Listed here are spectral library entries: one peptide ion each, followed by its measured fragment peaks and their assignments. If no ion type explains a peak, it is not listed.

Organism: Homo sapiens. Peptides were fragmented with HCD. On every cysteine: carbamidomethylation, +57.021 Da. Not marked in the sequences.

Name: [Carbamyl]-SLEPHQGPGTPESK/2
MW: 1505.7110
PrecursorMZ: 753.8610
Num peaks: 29
129.1025 25 y1-H2O
147.1131 29 y1
199.1080 11 TP internal
207.1242 25 PH-CO internal
226.1188 69 b2-H2O
227.1032 17 EP internal
234.1450 74 y2
235.1191 60 PH internal
244.1294 15 b2
314.1343 14 PES internal
363.1800 21 PHQ internal
373.1718 12 b3
420.1992 13 PHQG internal
460.2403 100 y4
519.2548 27 y10²⁺
524.2465 15 b10²⁺
558.7753 12 y11-H2O²⁺
567.7811 76 y11²⁺
607.2802 11 b5
623.2973 17 y12-H2O²⁺
715.3616 30 y7
735.3429 14 b6
772.3844 61 y8
882.4357 12 y9-H2O
883.4162 42 y9-NH3
900.4428 27 y9
1037.5061 19 y10
1047.4869 12 b10
1134.5552 59 y11
How sure: almost certain, 99%

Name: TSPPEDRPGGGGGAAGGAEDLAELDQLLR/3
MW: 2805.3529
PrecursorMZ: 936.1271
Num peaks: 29
161.0920 21 a2
175.1192 28 y1
189.0868 16 b2
245.0765 8 ED internal
288.2022 9 y2
316.1136 12 AED internal
439.1810 8 PPED internal
489.2243 7 b10-NH3²⁺
529.3453 50 y4
595.2812 9 PPEDR internal
644.3718 29 y5
757.4568 39 y6
783.3634 5 b7
873.4308 41 y27³⁺
886.4991 65 y7
957.5352 89 y8
1070.6188 41 y9
1090.5547 18 y23²⁺
1185.6437 50 y10
1212.5908 11 y25²⁺
1252.1204 8 y26-H2O²⁺
1261.1165 100 y26²⁺
1300.6489 8 y27-H2O²⁺
1307.5952 12 b15
1309.6403 48 y27²⁺
1314.6891 33 y11
1385.7231 10 y12
1442.7410 16 y13
1499.7689 21 y14
How sure: almost certain, 99%

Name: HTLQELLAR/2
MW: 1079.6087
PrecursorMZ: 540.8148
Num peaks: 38
110.0721 80 immonium H
158.0936 2 y1-NH3
175.1198 14 y1
187.1450 3 TL-CO internal
211.1201 9 a2
215.1402 1 TL internal
221.1041 4 b2-H2O
229.1310 3 y2-NH3
239.1148 41 b2
242.1517 1 LQ internal
246.1564 3 y2
258.1101 1 QE internal
334.1898 2 b3-H2O
342.2157 2 y3-NH3
352.1992 3 b3
353.1853 1 b6-NH3²⁺
359.2415 4 y3
371.1944 3 LQE internal
462.2466 2 b4-H2O
472.3262 11 y4
480.2605 2 b4
484.2797 1 LQEL internal
531.8090 100 prec-H2O²⁺
591.2894 2 b5-H2O
601.3698 10 y5
609.3002 3 b5
704.3763 1 b6-H2O
711.4155 2 y6-H2O
712.4011 4 y6-NH3
722.3889 3 b6
729.4291 26 y6
817.4631 2 b7-H2O
825.4863 2 y7-NH3
835.4716 1 b7
842.5130 75 y7
888.5017 3 b8-H2O
925.5551 6 y8-H2O
943.5612 61 y8
How sure: almost certain, 99%

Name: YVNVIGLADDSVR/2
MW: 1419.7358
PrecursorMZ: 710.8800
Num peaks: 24
136.0755 22 immonium Y
171.1126 1 IG internal
175.1190 7 y1
186.1235 13 VN-CO internal
214.1183 12 VN internal
235.1437 26 a2
242.1494 2 GLA internal
263.1388 17 b2
313.1855 3 VNV internal
327.2019 5 NVI internal
361.2181 9 y3
377.1814 43 b3
384.2242 1 NVIG internal
448.2546 15 a4
476.2480 27 b4
589.3312 2 b5
591.2745 6 y5
662.3070 18 y6
775.3925 10 y7
815.3898 2 y8-NH3
832.4139 100 y8
945.4987 73 b9
1044.5647 14 y10
1158.6118 26 y11
How sure: highly likely, 90%

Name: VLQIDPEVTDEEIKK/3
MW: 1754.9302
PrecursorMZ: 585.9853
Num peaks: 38
129.1022 15 y1-H2O
130.0864 5 y1-NH3
147.1125 12 y1
173.1283 16 VT-CO internal
185.1647 66 a2
199.1078 7 PE-CO internal
201.1228 19 VT internal
213.1596 26 b2
214.1539 18 LQ-CO internal
227.1014 16 PE internal
229.1175 13 ID internal
242.1495 23 LQ internal
275.2072 10 y2
326.1702 7 IDP internal
341.2177 17 b3
342.1263 10 DPE internal
357.1765 9 QID internal
388.2929 6 y3
431.7296 5 y7²⁺
517.3348 5 y4
569.3281 7 b5
594.3100 100 y10²⁺
646.3787 14 y5
651.8246 22 y11²⁺
708.3628 13 y12²⁺
761.4076 21 y6
763.3898 33 y13-H2O²⁺
763.8861 47 y13-NH3²⁺
772.3983 5 y13²⁺
772.8951 8 y13²⁺ iso1
778.3983 6 b7-NH3
795.4196 8 b7
828.9395 5 y14²⁺
862.4500 58 y7
961.5159 27 y8
1090.5728 9 y9
1187.6139 55 y10
1302.6437 24 y11
How sure: almost certain, 99%